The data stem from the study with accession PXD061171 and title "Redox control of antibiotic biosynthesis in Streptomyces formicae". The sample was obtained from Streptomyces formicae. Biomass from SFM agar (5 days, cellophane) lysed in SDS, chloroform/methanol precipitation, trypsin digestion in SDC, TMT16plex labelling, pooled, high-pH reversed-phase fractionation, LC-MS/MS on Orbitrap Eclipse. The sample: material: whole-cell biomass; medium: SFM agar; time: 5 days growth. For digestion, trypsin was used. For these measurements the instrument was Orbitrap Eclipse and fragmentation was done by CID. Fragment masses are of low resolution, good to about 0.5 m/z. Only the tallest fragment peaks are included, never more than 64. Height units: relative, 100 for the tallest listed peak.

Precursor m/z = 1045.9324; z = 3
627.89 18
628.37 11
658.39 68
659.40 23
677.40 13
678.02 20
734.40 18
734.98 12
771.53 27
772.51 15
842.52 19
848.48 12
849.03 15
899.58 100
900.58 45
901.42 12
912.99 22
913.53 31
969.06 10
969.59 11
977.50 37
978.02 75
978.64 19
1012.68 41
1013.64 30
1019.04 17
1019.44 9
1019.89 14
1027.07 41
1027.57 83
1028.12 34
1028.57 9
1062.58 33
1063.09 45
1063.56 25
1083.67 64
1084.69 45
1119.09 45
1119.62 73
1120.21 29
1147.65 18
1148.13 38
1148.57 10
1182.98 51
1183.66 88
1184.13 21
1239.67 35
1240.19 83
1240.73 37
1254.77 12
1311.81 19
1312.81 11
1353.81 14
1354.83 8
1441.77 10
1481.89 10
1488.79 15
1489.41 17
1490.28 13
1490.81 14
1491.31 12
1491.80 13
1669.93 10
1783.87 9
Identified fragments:
- 658.39: y6
- 771.53: y7
- 842.52: y8
- 899.58: y9
- 1012.68: y10
- 1083.67: y11
- 1311.81: y13
- 1254.77: b10
- 627.89: b10 2+
- 1353.81: b11
- 677.40: b11 2+
- 734.40: b12 2+
- 848.48: b15 2+
- 912.99: b16 2+
- 978.02: b17 2+
- 1027.57: b18 2+
- 1063.09: b19 2+
- 1119.62: b20 2+
- 1148.13: b21 2+
- 1240.19: b23 2+
- 1182.98: b22 2+ or y12
- 659.40: y6 iso1
- 772.51: y7 iso1
- 900.58: y9 iso1
- 1013.64: y10 iso1
- 1312.81: y13 iso1
- 1354.83: b11 iso1
Peptide call: (tmtpro)-ASARPVVVVAVNGGNEEVALGALPTALTR
Confidence: very high
Calculated mass: 3134.7736 Da | Explained intensity: 56% | Cleavages seen: 12 of 28 | Source protein: Uncharacterized protein (KY5_5945, A0A291QHP0) | Residues: 121-149 | Species: Streptomyces formicae | Residues whose order the peaks leave open: A1-A10, G13-N15, P24-R29